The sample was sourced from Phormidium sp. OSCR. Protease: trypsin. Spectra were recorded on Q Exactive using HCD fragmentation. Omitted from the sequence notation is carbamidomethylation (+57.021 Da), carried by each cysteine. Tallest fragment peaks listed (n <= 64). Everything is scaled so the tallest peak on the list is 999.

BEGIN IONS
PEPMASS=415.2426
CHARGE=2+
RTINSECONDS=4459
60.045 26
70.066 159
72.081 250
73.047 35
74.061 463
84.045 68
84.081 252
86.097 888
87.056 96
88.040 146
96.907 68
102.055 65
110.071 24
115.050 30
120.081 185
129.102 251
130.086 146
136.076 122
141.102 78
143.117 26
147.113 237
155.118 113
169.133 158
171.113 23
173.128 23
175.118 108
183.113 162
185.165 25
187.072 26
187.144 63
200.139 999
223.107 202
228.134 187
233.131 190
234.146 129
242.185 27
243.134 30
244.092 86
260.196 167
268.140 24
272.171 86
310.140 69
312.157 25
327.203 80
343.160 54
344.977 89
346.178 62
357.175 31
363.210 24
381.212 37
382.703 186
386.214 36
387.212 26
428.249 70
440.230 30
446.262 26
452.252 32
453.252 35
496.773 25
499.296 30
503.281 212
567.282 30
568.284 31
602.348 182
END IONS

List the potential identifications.
* NLVGGELK - fairly confident

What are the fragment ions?
imm V: 72.081
imm E-18: 84.045
imm K-17: 84.081
imm L/I: 86.097
a1: 87.056
imm E: 102.055
internal-GG: 115.050
y1-18: 129.102
y1-17: 130.086
y1: 147.113
internal-GE: 187.072
a2: 200.139
b2: 228.134
y2-18: 242.185
internal-EL: 243.134
internal-GGE: 244.092
y2: 260.196
b3: 327.203
internal-VGGE: 343.160
internal-GGEL: 357.175
y4-18: 428.249
y4: 446.262
y5: 503.281
y6: 602.348

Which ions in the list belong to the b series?
b2 and b3.

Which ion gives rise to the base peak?
m/z 200.139 = a2; the first 2 residues (NL), charge 1+, minus CO.

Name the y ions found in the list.
y1, y2, y4, y5 and y6.